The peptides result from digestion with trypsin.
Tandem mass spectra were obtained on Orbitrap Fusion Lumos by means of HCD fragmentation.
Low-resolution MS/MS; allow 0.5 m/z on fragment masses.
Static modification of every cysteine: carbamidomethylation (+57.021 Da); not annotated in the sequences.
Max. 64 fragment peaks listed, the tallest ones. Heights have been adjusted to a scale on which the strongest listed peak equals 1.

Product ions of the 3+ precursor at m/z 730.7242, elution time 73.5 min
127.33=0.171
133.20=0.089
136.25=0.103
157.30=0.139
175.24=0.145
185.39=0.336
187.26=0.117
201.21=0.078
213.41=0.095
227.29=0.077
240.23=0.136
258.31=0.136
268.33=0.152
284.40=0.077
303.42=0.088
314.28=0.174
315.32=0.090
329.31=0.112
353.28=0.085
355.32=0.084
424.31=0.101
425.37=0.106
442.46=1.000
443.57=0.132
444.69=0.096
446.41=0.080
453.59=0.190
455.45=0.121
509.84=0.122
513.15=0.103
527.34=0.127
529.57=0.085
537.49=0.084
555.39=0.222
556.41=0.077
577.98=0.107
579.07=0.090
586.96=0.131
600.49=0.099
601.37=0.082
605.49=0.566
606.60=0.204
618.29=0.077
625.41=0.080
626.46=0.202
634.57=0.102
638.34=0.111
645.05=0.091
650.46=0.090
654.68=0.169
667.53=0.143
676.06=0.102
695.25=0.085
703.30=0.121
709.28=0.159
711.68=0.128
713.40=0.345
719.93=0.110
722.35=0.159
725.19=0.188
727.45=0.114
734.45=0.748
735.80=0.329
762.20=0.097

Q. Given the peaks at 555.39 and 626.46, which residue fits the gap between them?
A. A difference of 71.07 is observed; it matches alanine (A), residue mass 71.04.

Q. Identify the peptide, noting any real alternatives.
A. LAEQIATLCATLK[Carbamyl]EYPAVR
Est. probability: 0.90

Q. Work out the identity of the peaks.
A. 442.46 y4, 734.45 y6, 605.49 y5, 185.39 b2, 555.39 b5, 606.60 y5 M+1, 626.46 b6, 314.28 b3, 175.24 y1, 443.57 y4 M+1, 586.96 b11++ or y10-H2O++, 727.45 b7, 425.37 y4-NH3 or b4-NH3, 136.25 imm(Y), 676.06 y11++, 424.31 b4-H2O or y4-H2O, 556.41 b5 M+1

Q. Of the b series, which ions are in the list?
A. b2, b3, b5, b6 and b7.

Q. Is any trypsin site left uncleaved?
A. Zero missed sites.

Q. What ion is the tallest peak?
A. That peak, m/z 442.46, is y4: the last 4 residues (PAVR), charge 1+.